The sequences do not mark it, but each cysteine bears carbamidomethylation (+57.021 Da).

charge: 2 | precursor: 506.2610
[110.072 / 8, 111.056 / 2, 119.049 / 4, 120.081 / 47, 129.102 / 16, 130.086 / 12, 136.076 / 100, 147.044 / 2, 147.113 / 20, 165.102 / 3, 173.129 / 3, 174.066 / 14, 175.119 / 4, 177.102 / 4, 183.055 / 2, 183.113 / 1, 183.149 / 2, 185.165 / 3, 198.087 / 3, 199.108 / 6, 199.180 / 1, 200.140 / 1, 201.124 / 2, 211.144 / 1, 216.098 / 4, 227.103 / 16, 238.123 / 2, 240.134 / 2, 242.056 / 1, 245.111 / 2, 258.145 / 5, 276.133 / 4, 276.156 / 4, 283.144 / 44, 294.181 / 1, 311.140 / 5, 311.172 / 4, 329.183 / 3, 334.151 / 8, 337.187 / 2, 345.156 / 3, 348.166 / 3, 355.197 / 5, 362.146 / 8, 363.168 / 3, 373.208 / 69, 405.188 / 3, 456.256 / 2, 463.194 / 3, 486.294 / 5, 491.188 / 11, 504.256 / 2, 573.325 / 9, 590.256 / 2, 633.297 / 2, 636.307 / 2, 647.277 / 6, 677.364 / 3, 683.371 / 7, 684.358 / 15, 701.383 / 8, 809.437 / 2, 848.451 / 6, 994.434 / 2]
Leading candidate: YFQSLPEK
Match probability: 99%
Modified residues: none
Molecular formula: C48H70N10O14
Theoretical neutral mass: 1010.5073 Da
Precursor mass error: +0.1 ppm
Cleavages seen: 7 of 7
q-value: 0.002
Protein: DNA mismatch repair protein Msh2 (LOC118281754, A0A9R0DK74)
Residues: 23-30
Residues whose order the peaks leave open: none
Ions assigned:
m/z 136.076: Y immonium
m/z 373.208: y3
m/z 120.081: F immonium
m/z 283.144: a2
m/z 147.113: y1
m/z 227.103: int PE
m/z 129.102: y1-H2O
m/z 684.358: y6-NH3
m/z 130.086: y1-NH3
m/z 573.325: y5
m/z 701.383: y6
m/z 683.371: y6-H2O
m/z 848.451: y7
m/z 199.108: int PE-CO
m/z 486.294: y4
m/z 355.197: y3-H2O
m/z 258.145: y2-H2O
m/z 311.140: b2
m/z 311.172: int QSL-H2O
m/z 276.156: y2
m/z 276.133: int FQ
m/z 216.098: int QS
m/z 345.156: int FQS-H2O
m/z 173.129: int SL-CO
m/z 198.087: int QS-H2O
m/z 329.183: int QSL
m/z 363.168: int FQS
m/z 183.149: int LP-CO
m/z 201.124: int SL
m/z 211.144: int LP
m/z 183.113: int SL-H2O

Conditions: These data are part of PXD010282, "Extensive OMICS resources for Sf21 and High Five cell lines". Organisms in this study: Spodoptera frugiperda and Trichoplusia ni. Recorded for this sample: strain: Sf21; material: cells; extract: tryptic peptides, high pH reversed-phase prefractionated; method: MaxQuant Andromeda peak list, HCD FTMS. For digestion, trypsin was used. The peak lists were processed by MaxQuant, which moves fragments of known charge to their 1+ m/z.